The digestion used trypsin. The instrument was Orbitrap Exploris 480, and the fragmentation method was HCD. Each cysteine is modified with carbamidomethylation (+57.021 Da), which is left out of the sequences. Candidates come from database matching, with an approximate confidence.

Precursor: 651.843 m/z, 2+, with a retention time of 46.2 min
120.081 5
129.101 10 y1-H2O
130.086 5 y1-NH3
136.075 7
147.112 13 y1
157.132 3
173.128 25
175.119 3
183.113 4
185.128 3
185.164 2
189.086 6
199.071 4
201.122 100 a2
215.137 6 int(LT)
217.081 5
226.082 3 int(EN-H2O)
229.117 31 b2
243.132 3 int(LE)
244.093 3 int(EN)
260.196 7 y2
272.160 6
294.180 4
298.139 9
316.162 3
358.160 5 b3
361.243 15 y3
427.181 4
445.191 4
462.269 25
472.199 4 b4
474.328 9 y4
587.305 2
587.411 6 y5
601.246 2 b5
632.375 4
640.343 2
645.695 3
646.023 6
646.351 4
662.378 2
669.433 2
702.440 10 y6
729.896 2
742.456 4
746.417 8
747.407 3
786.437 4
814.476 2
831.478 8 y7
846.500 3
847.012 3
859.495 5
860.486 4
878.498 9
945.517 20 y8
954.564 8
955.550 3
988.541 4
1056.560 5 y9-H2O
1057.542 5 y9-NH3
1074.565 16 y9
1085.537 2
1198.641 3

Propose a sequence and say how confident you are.
DLENEDLLTLK (99%)